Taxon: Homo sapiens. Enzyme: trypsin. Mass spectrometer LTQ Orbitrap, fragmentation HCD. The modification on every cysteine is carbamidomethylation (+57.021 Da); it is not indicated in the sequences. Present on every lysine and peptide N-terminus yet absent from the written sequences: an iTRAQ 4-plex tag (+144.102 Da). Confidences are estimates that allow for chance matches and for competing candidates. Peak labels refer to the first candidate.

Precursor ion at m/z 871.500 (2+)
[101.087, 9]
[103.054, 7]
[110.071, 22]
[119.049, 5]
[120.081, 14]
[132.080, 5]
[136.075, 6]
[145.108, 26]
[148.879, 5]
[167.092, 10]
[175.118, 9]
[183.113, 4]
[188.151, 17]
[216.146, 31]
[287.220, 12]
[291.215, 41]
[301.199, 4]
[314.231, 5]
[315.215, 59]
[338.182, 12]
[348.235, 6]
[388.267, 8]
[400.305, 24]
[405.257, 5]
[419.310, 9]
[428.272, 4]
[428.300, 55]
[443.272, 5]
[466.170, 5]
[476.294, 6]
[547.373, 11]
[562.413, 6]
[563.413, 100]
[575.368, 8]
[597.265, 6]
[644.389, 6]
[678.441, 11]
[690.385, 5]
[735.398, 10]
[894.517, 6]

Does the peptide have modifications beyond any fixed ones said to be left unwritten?
Nope.

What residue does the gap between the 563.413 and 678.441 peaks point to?
A gap of 115.028 fits aspartate (D), residue mass 115.027.

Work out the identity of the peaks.
- 120.081: immonium F
- 145.108: whole tag
- 188.151: a1
- 216.146: b1
- 287.220: a2
- 291.215: y1
- 315.215: b2
- 400.305: a3
- 428.300: b3
- 547.373: a4
- 563.413: y2
- 575.368: b4
- 678.441: y3
- 735.398: b5
- 894.517: y5

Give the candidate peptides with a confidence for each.
AVLFCLSEDKK
Reliability: secure